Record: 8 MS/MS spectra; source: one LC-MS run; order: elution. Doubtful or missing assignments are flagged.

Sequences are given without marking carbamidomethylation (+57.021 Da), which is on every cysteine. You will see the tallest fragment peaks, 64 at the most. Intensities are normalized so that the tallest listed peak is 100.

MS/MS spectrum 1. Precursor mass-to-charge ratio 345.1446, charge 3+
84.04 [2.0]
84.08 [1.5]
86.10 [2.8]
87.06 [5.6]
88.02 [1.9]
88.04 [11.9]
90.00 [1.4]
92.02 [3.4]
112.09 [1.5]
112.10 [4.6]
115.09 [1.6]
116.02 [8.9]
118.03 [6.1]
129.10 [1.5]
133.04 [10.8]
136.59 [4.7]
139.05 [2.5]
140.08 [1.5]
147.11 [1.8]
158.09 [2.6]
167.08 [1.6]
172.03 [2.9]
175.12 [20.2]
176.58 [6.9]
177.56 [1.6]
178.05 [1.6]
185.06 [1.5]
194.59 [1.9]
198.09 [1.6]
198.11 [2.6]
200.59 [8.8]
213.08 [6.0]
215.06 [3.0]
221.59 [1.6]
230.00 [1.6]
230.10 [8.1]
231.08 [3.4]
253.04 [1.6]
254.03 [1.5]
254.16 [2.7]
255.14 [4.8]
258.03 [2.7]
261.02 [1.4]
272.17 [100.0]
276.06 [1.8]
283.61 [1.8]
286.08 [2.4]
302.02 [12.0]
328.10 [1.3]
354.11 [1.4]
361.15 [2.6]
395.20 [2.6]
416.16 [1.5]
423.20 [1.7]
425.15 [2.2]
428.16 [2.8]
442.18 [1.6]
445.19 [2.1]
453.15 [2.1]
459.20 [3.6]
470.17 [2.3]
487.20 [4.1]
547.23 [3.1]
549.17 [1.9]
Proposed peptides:
1) APCASCDPR [likely, 65%]
2) APCASCPDR [unlikely, 10%]
The peaks leave doubt about the order of one residue pair.
Ion assignments (best match):
ion	m/z
y2+	272.17
y1+	175.12
imm(D)	88.04
imm(C(cam))	133.04
y2-NH3+	255.14
y2++	136.59
b5+	487.20
a5+	459.20
y4+	547.23
y2-H2O+	254.16
y1-NH3+	158.09
CD internal	276.06
imm(R-NH3)	112.09
PCAS internal	416.16

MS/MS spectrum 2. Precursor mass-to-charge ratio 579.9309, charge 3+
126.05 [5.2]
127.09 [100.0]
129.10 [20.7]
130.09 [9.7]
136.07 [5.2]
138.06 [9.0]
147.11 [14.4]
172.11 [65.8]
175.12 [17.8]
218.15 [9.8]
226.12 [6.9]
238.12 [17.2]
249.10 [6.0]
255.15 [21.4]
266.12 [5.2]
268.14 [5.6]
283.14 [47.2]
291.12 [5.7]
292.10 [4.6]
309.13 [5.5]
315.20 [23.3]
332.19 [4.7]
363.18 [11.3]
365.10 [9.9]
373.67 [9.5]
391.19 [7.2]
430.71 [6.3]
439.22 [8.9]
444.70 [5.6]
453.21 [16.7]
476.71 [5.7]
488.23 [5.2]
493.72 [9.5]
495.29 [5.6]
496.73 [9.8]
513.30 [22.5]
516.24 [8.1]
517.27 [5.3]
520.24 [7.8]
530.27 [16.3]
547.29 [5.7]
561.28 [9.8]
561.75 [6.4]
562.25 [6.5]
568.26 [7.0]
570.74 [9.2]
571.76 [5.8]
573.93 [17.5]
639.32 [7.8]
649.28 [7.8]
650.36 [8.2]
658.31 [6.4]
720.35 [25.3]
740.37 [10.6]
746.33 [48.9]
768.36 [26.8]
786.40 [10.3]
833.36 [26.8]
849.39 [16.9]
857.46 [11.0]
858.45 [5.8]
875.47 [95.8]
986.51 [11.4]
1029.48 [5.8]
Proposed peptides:
1) QRPQEEHSPEESER [confident, 99%]
Share of listed intensity explained: 24%
Cleavages seen: 8 of 13
Protein: Large ribosomal subunit protein mL40 (Mrpl40, Q9Z2Q5)
Species: Mus musculus
Ion assignments:
ion	m/z
y6+	746.33
y7+	833.36
b6+	768.36
y1+	175.12
p-H2O+++	573.93
b7++	453.21
a6+	740.37
b8++	496.73
y6++	373.67
y4+	520.24
b5+	639.32
y5+	649.28
y3+	391.19
y8-H2O++	476.71
b7-NH3++	444.70
b2-NH3+	268.14

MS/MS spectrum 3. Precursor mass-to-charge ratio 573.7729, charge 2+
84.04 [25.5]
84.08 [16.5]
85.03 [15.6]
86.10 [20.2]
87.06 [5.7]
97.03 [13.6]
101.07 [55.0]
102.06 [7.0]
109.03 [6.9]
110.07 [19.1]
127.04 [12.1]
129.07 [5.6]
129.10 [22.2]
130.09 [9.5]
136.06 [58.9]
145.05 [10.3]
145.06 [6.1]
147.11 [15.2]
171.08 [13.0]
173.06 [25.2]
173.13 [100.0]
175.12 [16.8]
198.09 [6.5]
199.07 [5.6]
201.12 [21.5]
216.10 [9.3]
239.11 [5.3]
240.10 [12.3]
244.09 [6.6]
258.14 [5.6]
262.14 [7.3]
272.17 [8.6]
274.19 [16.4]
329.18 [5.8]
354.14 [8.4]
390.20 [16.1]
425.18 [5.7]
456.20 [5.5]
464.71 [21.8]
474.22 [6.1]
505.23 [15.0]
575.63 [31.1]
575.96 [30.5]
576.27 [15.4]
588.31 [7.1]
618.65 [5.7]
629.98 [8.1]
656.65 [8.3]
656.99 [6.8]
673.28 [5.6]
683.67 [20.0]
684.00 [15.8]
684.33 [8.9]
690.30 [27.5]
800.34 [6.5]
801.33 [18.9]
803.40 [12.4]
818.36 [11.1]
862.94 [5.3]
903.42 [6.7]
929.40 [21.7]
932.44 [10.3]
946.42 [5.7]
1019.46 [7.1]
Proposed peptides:
1) SLQQNADNEK [confident, 99%]
Share of listed intensity explained: 49%
Cleavages seen: 7 of 9
Protein: Receptor-type tyrosine-protein phosphatase N2 (Ptprn2, P80560)
Species: Mus musculus
Ion assignments:
ion	m/z
a2+	173.13
imm(Q)	101.07
y6+	690.30
imm(E-H2O)	84.04
y1-H2O+	129.10
y8-H2O++	464.71
y8-NH3+	929.40
b2+	201.12
imm(L/I)	86.10
y7-NH3+	801.33
imm(K-NH3)	84.08
y3+	390.20
y5+	576.27
y1+	147.11
y4+	505.23
y7+	818.36
y1-NH3+	130.09
imm(E)	102.06
y7-H2O+	800.34
b3+	329.18
y8+	946.42
imm(N)	87.06
y2-H2O+	258.14
y6-NH3+	673.28

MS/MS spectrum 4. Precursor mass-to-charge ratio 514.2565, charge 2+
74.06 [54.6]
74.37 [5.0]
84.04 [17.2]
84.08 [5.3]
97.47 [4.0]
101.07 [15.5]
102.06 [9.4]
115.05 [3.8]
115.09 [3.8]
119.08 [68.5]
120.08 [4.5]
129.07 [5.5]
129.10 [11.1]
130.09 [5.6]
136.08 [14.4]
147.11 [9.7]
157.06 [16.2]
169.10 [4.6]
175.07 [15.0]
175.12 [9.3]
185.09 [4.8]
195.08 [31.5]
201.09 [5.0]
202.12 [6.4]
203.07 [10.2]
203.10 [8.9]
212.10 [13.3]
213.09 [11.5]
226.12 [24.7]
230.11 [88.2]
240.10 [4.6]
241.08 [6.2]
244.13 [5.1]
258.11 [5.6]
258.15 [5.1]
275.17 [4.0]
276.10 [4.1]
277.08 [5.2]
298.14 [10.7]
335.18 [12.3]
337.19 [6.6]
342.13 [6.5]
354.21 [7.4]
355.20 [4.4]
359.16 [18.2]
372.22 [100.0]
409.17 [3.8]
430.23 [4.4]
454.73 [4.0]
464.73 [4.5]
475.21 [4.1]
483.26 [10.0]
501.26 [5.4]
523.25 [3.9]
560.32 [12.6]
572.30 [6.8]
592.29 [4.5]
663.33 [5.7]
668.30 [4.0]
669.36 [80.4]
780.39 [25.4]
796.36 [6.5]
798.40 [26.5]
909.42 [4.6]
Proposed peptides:
1) TQEPAEPQK [confident, 99%]
Share of listed intensity explained: 68%
Cleavages seen: 7 of 8
Protein: Microtubule-associated protein 1A (Map1a, Q9QYR6)
Species: Mus musculus
Ion assignments:
ion	m/z
y3+	372.22
b2+	230.11
y6+	669.36
a1+	74.06
y7+	798.40
y7-H2O+	780.39
PQ internal	226.12
b3+	359.16
imm(E-H2O)	84.04
imm(Q)	101.07
b2-H2O+	212.10
y6++	335.18
b2-NH3+	213.09
y1-H2O+	129.10
EPA internal	298.14
y4-H2O+	483.26
y1+	147.11
imm(E)	102.06
y3-H2O+	354.21
y5+	572.30
b3-NH3+	342.13
a2+	202.12
y1-NH3+	130.09
QE internal	258.11
y4+	501.26
imm(K-NH3)	84.08
y2-NH3+	258.15
AE internal	201.09
PA internal	169.10
QE-H2O internal	240.10
y3-NH3+	355.20
y2+	275.17
y8-H2O++	454.73
PAEPQ internal	523.25

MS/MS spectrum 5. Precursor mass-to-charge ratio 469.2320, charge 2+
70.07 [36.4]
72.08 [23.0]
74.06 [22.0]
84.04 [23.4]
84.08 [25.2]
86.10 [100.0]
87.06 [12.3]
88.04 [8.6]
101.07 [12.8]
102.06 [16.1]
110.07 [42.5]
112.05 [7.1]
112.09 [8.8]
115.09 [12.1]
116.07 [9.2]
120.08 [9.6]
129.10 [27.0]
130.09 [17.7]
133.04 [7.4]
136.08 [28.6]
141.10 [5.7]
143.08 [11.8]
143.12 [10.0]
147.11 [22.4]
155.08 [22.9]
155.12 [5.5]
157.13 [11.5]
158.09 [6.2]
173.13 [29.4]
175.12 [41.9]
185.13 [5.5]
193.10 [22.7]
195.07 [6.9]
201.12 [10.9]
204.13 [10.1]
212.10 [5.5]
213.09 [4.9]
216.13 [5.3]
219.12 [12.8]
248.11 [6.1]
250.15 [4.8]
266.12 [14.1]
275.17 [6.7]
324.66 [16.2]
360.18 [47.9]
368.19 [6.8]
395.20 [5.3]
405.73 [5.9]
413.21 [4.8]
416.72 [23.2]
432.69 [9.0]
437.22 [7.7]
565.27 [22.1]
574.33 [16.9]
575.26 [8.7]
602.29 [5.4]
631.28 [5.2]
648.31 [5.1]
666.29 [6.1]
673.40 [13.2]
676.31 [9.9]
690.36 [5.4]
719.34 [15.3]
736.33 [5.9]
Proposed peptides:
1) FAACVVDR [probable, 95%]
Share of listed intensity explained: 20%
Cleavages seen: 4 of 7
Protein: Neuronal acetylcholine receptor subunit alpha-7 (Chrna7, P49582)
Species: Mus musculus
Ion assignments:
ion	m/z
y6++	360.18
y1+	175.12
imm(V)	72.08
y5++	324.66
y6+	719.34
imm(F)	120.08
imm(R-NH3)	112.09
imm(D)	88.04
imm(C(cam))	133.04
y1-NH3+	158.09
y5-NH3+	631.28
b6+	648.31

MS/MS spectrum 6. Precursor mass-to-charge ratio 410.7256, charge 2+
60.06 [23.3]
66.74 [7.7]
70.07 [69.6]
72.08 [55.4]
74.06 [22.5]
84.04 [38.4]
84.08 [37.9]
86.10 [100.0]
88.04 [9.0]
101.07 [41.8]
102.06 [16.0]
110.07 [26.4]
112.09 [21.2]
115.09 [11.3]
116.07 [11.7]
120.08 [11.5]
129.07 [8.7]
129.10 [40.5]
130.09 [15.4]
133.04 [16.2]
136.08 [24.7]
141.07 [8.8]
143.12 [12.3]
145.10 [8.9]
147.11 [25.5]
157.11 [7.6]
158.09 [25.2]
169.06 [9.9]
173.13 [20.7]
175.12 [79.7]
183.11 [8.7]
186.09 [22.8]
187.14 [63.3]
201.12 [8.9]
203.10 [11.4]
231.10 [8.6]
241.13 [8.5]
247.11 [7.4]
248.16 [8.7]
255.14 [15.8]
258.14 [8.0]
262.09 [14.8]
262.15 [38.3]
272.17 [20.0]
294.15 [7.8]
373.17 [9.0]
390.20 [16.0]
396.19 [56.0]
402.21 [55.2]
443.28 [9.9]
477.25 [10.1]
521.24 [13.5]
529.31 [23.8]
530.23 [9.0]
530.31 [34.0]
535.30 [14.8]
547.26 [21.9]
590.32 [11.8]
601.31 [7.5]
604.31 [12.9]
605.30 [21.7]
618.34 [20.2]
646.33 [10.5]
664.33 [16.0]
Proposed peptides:
1) REGFGVR [confident, 98%]
Share of listed intensity explained: 27%
Cleavages seen: 4 of 6
Protein: Tumor protein p63-regulated gene 1-like protein (Tprg1l, Q9DBS2)
Species: Mus musculus
Ion assignments:
ion	m/z
y1+	175.12
imm(V)	72.08
p-NH3++	402.21
imm(E-H2O)	84.04
y1-NH3+	158.09
b5+	547.26
imm(R-NH3)	112.09
y6+	664.33
imm(E)	102.06
y5+	535.30
imm(F)	120.08
b6+	646.33
b5-NH3+	530.23
y1-H2O+	157.11

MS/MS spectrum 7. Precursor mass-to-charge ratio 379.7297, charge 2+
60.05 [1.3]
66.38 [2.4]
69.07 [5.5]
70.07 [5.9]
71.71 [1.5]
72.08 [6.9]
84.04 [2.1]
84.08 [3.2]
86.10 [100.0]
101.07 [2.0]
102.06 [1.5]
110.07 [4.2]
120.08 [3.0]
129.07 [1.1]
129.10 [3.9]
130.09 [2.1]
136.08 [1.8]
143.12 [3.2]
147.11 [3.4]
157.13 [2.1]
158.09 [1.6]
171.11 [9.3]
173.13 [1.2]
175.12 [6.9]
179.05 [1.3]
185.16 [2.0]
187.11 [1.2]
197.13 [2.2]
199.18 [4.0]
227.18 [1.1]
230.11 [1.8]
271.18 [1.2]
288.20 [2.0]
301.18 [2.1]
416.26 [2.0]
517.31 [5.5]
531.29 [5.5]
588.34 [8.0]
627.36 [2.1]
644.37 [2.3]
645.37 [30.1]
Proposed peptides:
1) IGATQLR [confident, 99%]
Share of listed intensity explained: 71%
Cleavages seen: 6 of 6
Protein: Brevican core protein (Bcan, Q61361)
Species: Mus musculus
Ion assignments:
ion	m/z
imm(L/I)	86.10
y6+	645.37
b2+	171.11
y5+	588.34
y1+	175.12
y4+	517.31
a2+	143.12
imm(Q-NH3)	84.04
y6-H2O+	627.36
imm(Q)	101.07
y3+	416.26
y2+	288.20
TQ internal	230.11
y1-NH3+	158.09
y2-NH3+	271.18
GA internal	129.07

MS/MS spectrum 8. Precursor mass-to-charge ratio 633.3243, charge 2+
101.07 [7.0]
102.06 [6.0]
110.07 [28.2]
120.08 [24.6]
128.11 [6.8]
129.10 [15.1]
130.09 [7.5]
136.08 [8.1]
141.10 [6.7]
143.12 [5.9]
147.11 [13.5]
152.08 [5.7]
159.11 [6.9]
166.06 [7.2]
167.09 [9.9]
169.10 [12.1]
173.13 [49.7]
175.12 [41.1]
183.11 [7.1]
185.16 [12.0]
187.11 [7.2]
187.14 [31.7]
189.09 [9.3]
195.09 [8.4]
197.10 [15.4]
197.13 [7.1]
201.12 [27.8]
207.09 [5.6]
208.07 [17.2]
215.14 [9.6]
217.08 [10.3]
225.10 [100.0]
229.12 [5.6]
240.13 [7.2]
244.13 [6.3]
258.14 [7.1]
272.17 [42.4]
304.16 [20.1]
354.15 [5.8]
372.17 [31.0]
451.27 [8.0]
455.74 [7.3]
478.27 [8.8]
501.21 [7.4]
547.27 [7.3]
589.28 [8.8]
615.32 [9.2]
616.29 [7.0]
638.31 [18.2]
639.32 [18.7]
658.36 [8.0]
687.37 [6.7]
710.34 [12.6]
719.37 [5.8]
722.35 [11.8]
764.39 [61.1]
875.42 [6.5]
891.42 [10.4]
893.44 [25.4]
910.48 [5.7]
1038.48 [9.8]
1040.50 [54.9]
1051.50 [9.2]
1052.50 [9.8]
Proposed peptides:
1) TLNNLYAEAEK [probable, 90%]
Share of listed intensity explained: 15%
Cleavages seen: 4 of 10
Protein: Golgin subfamily A member 7 (Golga7, Q91W53)
Species: Mus musculus
Ion assignments:
ion	m/z
a2+	187.14
y1-H2O+	129.10
y1+	147.11
y6+	710.34
y9+ M+1	1052.50
b2+	215.14
y9+	1051.50
imm(Y)	136.08
y1-NH3+	130.09
y5+	547.27
b2-H2O+	197.13
y2-H2O+	258.14
imm(E)	102.06
b6+	719.37

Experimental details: Species of origin: Mus musculus. The sample: genotype: wild type. Proteins were digested with trypsin. Acquisition details: instrument Q Exactive Plus, fragmentation HCD.